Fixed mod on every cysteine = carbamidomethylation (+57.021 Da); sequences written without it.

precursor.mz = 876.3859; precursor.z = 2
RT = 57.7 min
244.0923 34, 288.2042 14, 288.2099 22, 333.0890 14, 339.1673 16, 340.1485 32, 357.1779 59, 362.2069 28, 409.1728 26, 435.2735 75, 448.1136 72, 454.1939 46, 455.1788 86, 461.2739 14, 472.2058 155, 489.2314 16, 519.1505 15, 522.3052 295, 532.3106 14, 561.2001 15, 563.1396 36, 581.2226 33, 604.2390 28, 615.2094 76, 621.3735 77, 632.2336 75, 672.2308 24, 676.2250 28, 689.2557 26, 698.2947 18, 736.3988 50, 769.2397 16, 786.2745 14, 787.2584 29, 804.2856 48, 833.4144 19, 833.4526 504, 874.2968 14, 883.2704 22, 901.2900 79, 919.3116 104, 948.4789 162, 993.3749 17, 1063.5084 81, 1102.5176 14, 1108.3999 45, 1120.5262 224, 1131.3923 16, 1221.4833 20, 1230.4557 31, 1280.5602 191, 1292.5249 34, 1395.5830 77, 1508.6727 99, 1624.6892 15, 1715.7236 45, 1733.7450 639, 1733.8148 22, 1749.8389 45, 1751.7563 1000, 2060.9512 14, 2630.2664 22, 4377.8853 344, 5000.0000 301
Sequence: QDLDCGDDPDVSFIR, probability 99%
PTMs: only the fixed ones
Molecular formula: C72H110N20O29S
Precursor mass error: +5.9 ppm
Share of listed intensity explained: 68%
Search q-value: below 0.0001
Precursor neutral mass: 1750.757 Da
Peak assignments:
b2	244.0923
y2	288.2042
internal-DCG	333.0890
b3-H2O	339.1673
b3-NH3	340.1485
b3	357.1779
y3	435.2735
internal-DCGD	448.1136
b4-H2O	454.1939
b4-NH3	455.1788
b4	472.2058
y4	522.3052
a5	604.2390
b5-NH3	615.2094
y5	621.3735
b5	632.2336
b6-NH3	672.2308
b6	689.2557
y12++	698.2947
y6	736.3988
b7-H2O	786.2745
b7-NH3	787.2584
b7	804.2856
y7	833.4526
b8-H2O	901.2900
b8	919.3116
y8	948.4789
y9	1063.5084
y10-H2O	1102.5176
y10	1120.5262
b10	1131.3923
b11	1230.4557
y11	1280.5602
y12	1395.5830
y13	1508.6727
precursor	1751.7563
Probable second peptide in the scan: TLFVAIDSDDEENER, 2+, precursor 876.90. Ions: b3 362.2069, b4 461.2739, b5 532.3106, y8 993.3749, y9 1108.3999, y10 1221.4833, y11 1292.5249

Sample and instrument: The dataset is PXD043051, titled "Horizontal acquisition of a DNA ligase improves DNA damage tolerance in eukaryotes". Taxonomy: Adineta vaga. Enzyme used for proteolysis: trypsin. Instrument = timsTOF Pro.